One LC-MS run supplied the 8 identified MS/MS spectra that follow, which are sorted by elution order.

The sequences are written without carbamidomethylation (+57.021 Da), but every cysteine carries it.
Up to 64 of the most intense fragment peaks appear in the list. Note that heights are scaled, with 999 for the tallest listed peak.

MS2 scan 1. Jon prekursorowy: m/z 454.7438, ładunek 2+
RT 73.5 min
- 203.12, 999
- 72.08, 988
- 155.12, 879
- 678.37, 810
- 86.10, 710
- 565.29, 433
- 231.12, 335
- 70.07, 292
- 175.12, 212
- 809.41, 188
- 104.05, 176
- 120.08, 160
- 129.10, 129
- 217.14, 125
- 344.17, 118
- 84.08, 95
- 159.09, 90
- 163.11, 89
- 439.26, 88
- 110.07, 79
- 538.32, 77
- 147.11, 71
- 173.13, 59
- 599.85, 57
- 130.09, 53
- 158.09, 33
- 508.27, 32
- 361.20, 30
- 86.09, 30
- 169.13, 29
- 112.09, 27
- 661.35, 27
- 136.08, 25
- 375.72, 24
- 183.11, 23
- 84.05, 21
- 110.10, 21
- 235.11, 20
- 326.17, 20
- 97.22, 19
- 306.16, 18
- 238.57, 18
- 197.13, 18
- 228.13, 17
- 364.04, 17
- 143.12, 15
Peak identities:
  175.12 y1
  361.20 y2
  508.27 y3
  565.29 y4
  678.37 y5
  809.41 y6
  231.12 b2
  158.09 y1-NH3
  344.17 y2-NH3
  661.35 y5-NH3
  203.12 a2
  72.08 imm(V)
  86.10 imm(L/I)
  104.05 imm(M)
  112.09 imm(R-NH3)
  120.08 imm(F)
  159.09 imm(W)
Top candidate: VMLGFWR, probability 0.99
Modifications: none | Share of listed intensity explained: 69% | Backbone bonds with an ion: 6 of 6 | Order taken from the database: none

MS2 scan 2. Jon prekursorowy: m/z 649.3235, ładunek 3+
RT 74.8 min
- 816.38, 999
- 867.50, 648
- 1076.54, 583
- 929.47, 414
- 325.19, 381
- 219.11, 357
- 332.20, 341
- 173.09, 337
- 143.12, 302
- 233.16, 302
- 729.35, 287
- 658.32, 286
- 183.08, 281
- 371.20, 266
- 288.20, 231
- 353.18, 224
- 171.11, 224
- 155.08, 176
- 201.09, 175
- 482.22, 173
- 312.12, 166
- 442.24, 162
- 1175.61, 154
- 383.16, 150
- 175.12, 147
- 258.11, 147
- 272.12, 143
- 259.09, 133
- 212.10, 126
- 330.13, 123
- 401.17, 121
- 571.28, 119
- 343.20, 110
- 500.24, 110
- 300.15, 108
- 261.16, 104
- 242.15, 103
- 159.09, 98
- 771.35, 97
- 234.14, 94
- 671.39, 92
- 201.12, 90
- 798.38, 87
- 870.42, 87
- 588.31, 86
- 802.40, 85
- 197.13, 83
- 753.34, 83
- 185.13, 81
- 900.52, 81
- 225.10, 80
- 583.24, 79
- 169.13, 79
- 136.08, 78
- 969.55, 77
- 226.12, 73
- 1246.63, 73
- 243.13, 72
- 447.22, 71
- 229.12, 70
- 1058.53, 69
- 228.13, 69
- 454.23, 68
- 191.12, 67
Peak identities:
  234.14 y2
  371.20 y3
  442.24 y4
  571.28 y5
  658.32 y6
  729.35 y7
  816.38 y8
  929.47 y9
  1076.54 y10
  1175.61 y11
  588.31 y11++
  201.09 b2
  258.11 b3
  500.24 b5
  771.35 b8
  870.42 b9
  798.38 y8-H2O
  1058.53 y10-H2O
  183.08 b2-H2O
  353.18 b4-H2O
  482.22 b5-H2O
  753.34 b8-H2O
  173.09 a2
  143.12 GL-CO internal
  171.11 GL internal
  201.12 IS internal
  225.10 HS internal
  233.16 FI-CO internal
  242.15 AGL internal
  243.13 LE internal
  259.09 EE internal
  261.16 FI internal
  272.12 EAA internal
  300.15 GLE internal
  312.12 EEA-H2O internal
  330.13 EEA internal
  401.17 EEAA internal
Top candidate: EAGLEEAAVFISASEAHSK, probability 0.99
Modifications: none | Share of listed intensity explained: 65% | Backbone bonds with an ion: 13 of 18 | Order taken from the database: E1-A2, L4-E5, E6-A8, S18-K19

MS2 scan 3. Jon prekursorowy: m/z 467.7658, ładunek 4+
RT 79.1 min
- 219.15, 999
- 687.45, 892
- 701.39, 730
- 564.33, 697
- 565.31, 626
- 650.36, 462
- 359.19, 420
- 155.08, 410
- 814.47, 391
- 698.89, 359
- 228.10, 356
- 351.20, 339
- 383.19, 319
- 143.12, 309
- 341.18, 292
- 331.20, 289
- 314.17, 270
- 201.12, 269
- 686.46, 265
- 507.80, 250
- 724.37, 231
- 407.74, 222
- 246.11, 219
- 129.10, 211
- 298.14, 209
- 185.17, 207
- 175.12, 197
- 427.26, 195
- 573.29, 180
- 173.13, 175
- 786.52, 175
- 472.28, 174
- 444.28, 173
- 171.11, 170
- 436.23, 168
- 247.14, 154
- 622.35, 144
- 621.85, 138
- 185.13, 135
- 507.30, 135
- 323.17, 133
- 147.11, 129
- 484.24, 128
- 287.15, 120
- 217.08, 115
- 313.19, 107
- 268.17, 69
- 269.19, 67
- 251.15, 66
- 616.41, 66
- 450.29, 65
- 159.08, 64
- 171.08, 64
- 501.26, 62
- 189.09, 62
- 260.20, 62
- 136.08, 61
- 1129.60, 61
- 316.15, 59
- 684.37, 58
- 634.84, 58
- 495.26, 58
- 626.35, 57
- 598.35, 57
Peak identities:
  147.11 y1
  507.30 y4
  564.33 y5
  701.39 y6
  351.20 y6++
  814.47 y7
  407.74 y7++
  507.80 y9++
  565.31 y10++
  621.85 y11++
  650.36 y12++
  698.89 y13++
  201.12 b2
  359.19 b4
  472.28 b5
  626.35 b7
  129.10 y1-H2O
  341.18 b4-H2O
  173.13 a2
  331.20 a4
  444.28 a5
  598.35 a7
  143.12 GI-CO internal
  155.08 PG internal
  159.08 TG internal
  171.08 ST-H2O internal
  171.11 GI internal
  189.09 ST internal
  217.08 DT internal
  228.10 STG-H2O internal
  246.11 STG internal
  251.15 LH internal
  268.17 GIP internal
  298.14 DTV-H2O internal
  316.15 DTV internal
  383.19 PGLD internal
  484.24 PGLDT internal
  622.35 y11++ isotope
Top candidate: ISTGIPGLDTVLHGGFRK, probability 0.99
Modifications: none | Share of listed intensity explained: 65% | Backbone bonds with an ion: 12 of 17 | Order taken from the database: I1-S2, T3-G4, T10-V11, G15-R17

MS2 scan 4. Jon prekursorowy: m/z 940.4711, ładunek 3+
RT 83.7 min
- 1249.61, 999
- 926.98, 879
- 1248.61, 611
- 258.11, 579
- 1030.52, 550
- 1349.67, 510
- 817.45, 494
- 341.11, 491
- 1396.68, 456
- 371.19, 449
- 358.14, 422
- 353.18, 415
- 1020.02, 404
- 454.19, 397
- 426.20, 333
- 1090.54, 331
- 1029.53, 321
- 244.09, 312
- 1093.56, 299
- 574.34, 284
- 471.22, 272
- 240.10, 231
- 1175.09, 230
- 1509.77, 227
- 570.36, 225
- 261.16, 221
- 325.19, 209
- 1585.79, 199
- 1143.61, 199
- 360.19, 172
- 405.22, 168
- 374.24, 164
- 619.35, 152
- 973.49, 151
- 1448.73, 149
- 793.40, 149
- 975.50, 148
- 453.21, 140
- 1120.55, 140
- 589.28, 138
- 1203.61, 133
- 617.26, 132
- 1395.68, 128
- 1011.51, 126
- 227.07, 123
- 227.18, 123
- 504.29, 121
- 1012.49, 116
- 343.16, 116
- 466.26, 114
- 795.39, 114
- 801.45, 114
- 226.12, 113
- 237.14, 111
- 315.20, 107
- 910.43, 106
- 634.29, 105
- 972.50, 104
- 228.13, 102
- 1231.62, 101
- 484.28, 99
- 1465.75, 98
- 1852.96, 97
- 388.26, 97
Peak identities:
  388.26 y4
  574.34 y5
  817.45 y7
  1120.55 y10
  1248.61 y12
  1349.67 y13
  1448.73 y14
  1585.79 y15
  793.40 y15++
  1852.96 y18
  926.98 y18++
  1020.02 y19++
  1093.56 y20++
  1175.09 y21++
  1231.62 y22++
  244.09 b2
  358.14 b3
  471.22 b4
  634.29 b5
  1011.51 y19-NH3++
  227.07 b2-NH3
  341.11 b3-NH3
  453.21 b4-H2O
  454.19 b4-NH3
  617.26 b5-NH3
  228.13 NL internal
  237.14 VH internal
  343.16 DNL internal
  405.22 PAVH internal
  504.29 PAVHV internal
Top candidate: QDNLYFWPAVHVTGATSDKDWGALK, probability 0.90
Modifications: none | Share of listed intensity explained: 49% | Backbone bonds with an ion: 14 of 24 | Order taken from the database: Q1-D2, P8-V10, G14-A15, T16-D18, K19-D20, G22-K25
Likely also present: EQIIFPEINYDQIEK [z=2] - b2 258.11, b3 371.19, b4 484.28, y6 795.39, y11 1395.68

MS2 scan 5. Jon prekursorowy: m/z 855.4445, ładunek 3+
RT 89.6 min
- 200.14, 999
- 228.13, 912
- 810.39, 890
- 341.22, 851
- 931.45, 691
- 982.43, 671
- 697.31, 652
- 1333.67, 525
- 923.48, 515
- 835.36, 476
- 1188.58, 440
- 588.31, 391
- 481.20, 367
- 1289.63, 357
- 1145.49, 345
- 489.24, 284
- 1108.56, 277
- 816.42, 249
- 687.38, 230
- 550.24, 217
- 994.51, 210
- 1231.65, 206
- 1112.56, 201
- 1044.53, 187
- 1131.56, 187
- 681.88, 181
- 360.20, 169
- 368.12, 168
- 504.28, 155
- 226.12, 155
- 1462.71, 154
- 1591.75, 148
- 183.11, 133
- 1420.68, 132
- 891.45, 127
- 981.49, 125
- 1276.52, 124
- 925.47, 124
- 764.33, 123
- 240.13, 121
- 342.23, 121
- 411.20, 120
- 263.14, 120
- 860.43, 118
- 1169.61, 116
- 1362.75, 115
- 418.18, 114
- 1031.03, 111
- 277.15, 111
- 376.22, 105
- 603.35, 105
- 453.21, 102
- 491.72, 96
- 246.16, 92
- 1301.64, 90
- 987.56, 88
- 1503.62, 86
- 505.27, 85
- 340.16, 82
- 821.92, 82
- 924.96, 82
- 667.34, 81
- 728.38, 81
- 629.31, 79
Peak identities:
  550.24 y4
  697.31 y5
  810.39 y6
  923.48 y7
  994.51 y8
  1108.56 y9
  1333.67 y11
  667.34 y11++
  1462.71 y12
  1591.75 y13
  860.43 y14++
  924.96 y15++
  981.49 y16++
  1031.03 y17++
  1112.56 y18++
  228.13 b2
  341.22 b3
  504.28 b4
  603.35 b5
  1231.65 b10
  489.24 y8-NH3++
  200.14 a2
  226.12 PQ internal
  263.14 YV internal
  277.15 IY internal
  340.16 PQN internal
  376.22 IYV internal
  411.20 PQNA internal
  925.47 y15++ isotope
Top candidate: NLIYVLEKEEPQNAIIFCNTR, probability 0.99
Modifications: only the fixed ones | Share of listed intensity explained: 54% | Backbone bonds with an ion: 15 of 20 | Order taken from the database: N1-L2, P11-Q12, C18-R21
Likely also present: HDDIPEGAFYMTGSIDEVVENAR [z=3] - y2 246.16, y3 360.20, b3 368.12, b4 481.20, y5 588.31, y6 687.38, y7 816.42, b8 835.36, y8 931.45, b9 982.43, y9 1044.53, y10 1131.56, b10 1145.49, y11 1188.58, b11 1276.52, y12 1289.63, y13 1420.68

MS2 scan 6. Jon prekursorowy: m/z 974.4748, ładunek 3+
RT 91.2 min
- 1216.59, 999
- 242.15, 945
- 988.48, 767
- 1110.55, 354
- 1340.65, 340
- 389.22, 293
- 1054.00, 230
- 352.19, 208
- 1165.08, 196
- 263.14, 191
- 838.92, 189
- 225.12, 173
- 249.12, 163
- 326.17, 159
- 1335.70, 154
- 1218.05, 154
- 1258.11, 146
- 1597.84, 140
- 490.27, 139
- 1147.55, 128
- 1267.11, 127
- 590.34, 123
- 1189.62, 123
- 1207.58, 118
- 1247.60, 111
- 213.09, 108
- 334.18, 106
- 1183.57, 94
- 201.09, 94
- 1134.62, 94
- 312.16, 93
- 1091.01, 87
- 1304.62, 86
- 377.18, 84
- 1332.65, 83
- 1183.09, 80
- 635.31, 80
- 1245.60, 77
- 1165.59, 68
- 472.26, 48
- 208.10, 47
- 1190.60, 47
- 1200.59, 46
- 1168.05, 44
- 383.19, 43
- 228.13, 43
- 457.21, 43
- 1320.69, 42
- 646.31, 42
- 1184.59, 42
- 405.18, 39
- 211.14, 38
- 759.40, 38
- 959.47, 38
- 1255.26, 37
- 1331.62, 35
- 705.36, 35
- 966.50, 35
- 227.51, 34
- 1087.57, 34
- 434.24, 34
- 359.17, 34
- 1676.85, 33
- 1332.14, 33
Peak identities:
  434.24 y4
  590.34 y5
  705.36 y6
  1189.62 y10
  1676.85 y15
  838.92 y15++
  988.48 y18++
  1054.00 y19++
  1110.55 y20++
  1168.05 y21++
  1216.59 y22++
  1267.11 y23++
  1340.65 y24++
  242.15 b2
  389.22 b3
  490.27 b4
  1245.60 b11
  1207.58 y22-H2O++
  1258.11 y23-H2O++
  1331.62 y24-H2O++
  1332.14 y24-NH3++
  225.12 b2-NH3
  472.26 b4-H2O
  213.09 PD internal
  249.12 FT internal
  326.17 PDL internal
  359.17 QFT-H2O internal
  377.18 QFT internal
  457.21 PDLM internal
  1332.65 y24-NH3++ isotope
Top candidate: IQFTPDLMPSDITGTDILEEDRTTGR, probability 0.90
Modifications: none | Share of listed intensity explained: 68% | Backbone bonds with an ion: 12 of 25 | Order taken from the database: I1-Q2, P9-D11, I12-D16, I17-E20, T23-R26

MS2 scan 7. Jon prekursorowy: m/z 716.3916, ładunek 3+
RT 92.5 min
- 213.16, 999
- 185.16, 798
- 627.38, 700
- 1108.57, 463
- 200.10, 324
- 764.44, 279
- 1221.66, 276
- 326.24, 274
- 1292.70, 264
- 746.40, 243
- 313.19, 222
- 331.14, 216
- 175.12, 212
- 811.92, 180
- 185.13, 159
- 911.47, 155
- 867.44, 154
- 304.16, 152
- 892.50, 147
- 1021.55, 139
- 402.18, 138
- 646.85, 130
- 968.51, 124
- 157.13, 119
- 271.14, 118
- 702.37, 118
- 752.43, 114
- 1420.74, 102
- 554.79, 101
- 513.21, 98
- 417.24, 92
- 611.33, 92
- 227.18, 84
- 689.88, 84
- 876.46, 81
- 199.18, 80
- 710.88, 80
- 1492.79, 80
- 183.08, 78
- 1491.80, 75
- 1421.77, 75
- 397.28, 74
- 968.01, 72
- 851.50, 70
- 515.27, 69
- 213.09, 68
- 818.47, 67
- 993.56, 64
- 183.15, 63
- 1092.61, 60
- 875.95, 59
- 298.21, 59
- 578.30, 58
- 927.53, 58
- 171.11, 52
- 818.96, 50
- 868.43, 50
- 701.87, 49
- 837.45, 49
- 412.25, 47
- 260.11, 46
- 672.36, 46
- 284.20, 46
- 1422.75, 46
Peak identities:
  175.12 y1
  304.16 y2
  417.24 y3
  627.38 y5
  764.44 y6
  892.50 y7
  1021.55 y8
  1108.57 y9
  554.79 y9++
  1221.66 y10
  611.33 y10++
  1292.70 y11
  646.85 y11++
  1420.74 y12
  710.88 y12++
  1491.80 y13
  746.40 y13++
  811.92 y14++
  875.95 y15++
  911.47 y16++
  968.01 y17++
  213.16 b2
  326.24 b3
  397.28 b4
  701.87 y12-H2O++
  702.37 y12-NH3++
  867.44 y15-NH3++
  185.16 a2
  157.13 LA-CO internal
  185.13 LA internal
  199.18 LL-CO internal
  200.10 AQ internal
  227.18 LL internal
  260.11 QM internal
  271.14 AQA internal
  298.21 LLA internal
  313.19 LAQ internal
  331.14 AQM internal
  402.18 AQMA internal
  876.46 y15++ isotope
  968.51 y17++ isotope
Top candidate: VLLAQMAQALSEQHPLIER, probability 0.99
Modifications: none | Share of listed intensity explained: 85% | Backbone bonds with an ion: 16 of 18 | Order taken from the database: V1-L2, P15-L16

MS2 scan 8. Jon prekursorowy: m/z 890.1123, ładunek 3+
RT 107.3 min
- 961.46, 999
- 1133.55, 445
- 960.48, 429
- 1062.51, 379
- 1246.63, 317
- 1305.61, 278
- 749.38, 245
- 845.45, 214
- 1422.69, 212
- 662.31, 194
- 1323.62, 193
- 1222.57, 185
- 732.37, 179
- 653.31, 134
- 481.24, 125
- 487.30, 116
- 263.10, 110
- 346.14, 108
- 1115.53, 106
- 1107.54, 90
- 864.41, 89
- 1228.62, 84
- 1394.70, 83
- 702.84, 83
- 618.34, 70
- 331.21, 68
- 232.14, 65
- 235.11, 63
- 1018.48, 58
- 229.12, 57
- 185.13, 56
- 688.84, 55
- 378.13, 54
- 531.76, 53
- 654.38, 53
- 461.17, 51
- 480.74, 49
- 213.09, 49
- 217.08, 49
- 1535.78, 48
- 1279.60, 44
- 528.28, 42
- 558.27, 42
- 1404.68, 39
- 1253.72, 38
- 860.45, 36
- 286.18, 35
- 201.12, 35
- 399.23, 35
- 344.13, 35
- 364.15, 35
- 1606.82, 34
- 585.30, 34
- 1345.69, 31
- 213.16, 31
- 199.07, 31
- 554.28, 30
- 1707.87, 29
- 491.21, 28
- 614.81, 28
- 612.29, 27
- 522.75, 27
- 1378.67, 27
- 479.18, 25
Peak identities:
  232.14 y2
  331.21 y3
  487.30 y5
  618.34 y6
  749.38 y7
  864.41 y8
  961.46 y9
  481.24 y9++
  1062.51 y10
  531.76 y10++
  1133.55 y11
  1246.63 y12
  1345.69 y13
  528.28 b4
  585.30 b5
  732.37 b6
  845.45 b7
  960.48 b8
  480.74 b8++
  1107.54 b9
  554.28 b9++
  1222.57 b10
  1323.62 b11
  662.31 b11++
  1422.69 b12
  1535.78 b13
  1606.82 b14
  1707.87 b15
  522.75 y10-H2O++
  1115.53 y11-H2O
  558.27 y11-H2O++
  1228.62 y12-H2O
  614.81 y12-H2O++
  1305.61 b11-H2O
  653.31 b11-H2O++
  1404.68 b12-H2O
  702.84 b12-H2O++
  1394.70 a12
  185.13 IA internal
  199.07 DT-H2O internal
  201.12 TV internal
  213.09 PD internal
  213.16 VI internal
  217.08 DT internal
  229.12 LD internal
  235.11 DF-CO internal
  263.10 DF internal
  286.18 IAT internal
  344.13 PDM internal
  346.14 FDT-H2O internal
  364.15 FDT internal
  378.13 DFD internal
  479.18 DFDT internal
  491.21 LDFD internal
Top candidate: RIEEGFLDFDTVIATPDMMGVVGR, probability 0.99
Modifications: none | Share of listed intensity explained: 94% | Backbone bonds with an ion: 18 of 23 | Order taken from the database: R1-E4, G20-V21, G23-R24

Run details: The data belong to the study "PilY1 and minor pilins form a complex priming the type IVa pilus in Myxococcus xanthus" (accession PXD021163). Origin (species): Myxococcus xanthus DK 1622. The study asks how PilY1 and four minor pilins contribute to type IVa pilus extension in Myxococcus xanthus. Label-free proteomics was used on whole-cell extracts of cells grown on CTT agar and on pull-downs of tagged PilY1.3 or PilW3 against tagged GFP controls, to find interaction partners within the pilus machine. Sample details: strain: DK1622 derivative. Digestion: trypsin. The spectra were recorded on Q Exactive.